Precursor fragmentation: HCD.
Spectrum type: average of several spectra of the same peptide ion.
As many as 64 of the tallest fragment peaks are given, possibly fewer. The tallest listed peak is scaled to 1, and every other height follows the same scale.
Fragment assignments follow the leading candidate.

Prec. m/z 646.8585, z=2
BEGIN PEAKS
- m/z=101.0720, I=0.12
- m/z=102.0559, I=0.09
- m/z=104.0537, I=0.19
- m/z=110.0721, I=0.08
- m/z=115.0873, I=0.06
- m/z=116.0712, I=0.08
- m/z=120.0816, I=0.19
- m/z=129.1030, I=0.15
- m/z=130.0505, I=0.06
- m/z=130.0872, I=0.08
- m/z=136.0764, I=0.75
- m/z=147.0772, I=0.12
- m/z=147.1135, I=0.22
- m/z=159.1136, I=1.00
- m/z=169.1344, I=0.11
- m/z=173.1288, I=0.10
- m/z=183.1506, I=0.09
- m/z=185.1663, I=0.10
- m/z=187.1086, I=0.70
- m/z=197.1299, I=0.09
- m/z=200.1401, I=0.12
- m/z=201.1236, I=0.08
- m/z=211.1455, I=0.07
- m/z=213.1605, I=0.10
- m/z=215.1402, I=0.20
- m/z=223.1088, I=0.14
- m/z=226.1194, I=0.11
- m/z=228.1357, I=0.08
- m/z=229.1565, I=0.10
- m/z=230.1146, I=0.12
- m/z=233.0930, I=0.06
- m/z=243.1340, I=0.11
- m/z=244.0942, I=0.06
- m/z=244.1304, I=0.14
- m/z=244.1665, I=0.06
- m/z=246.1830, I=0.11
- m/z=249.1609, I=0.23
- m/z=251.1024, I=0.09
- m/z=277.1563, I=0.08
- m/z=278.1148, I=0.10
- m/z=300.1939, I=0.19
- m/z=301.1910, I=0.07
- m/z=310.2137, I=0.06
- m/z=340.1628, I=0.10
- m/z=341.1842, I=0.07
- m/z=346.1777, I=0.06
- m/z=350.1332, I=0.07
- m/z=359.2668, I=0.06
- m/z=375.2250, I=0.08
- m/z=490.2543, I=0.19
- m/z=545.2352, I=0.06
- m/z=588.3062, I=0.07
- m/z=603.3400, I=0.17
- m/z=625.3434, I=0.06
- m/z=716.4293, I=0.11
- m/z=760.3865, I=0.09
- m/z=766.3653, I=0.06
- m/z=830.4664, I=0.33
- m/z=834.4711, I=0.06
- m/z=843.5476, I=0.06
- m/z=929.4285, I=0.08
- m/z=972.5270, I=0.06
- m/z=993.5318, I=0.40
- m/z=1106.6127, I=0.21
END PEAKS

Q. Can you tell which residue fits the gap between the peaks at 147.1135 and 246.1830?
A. The spacing of 99.0695 matches valine (V), whose residue mass is 99.0684.

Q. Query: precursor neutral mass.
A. 1291.702 Da, from (m/z − 1.00728) × 2.

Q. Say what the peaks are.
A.
- y1, 147.1135
- y2, 246.1830
- y3, 375.2250
- y4, 490.2543
- y5, 603.3400
- y6, 716.4293
- y7, 830.4664
- y8, 993.5318
- y9, 1106.6127
- b2, 187.1086
- b3, 300.1939
- y1-H2O, 129.1030
- y1-NH3, 130.0872
- y2-NH3, 229.1565
- a2, 159.1136
- int VI-CO, 185.1663
- int NL-CO, 200.1401
- int VI, 213.1605
- int NL, 228.1357
- int IY-CO, 249.1609
- int IY, 277.1563
- int YN, 278.1148
- immonium E, 102.0559
- immonium Y, 136.0764

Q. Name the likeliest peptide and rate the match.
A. SVIYNLIDEVK (confidence 99%)

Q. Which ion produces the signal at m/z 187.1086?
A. The peak at m/z 187.1086 is the ion b2, which here means the first 2 residues (SV), charge 1+.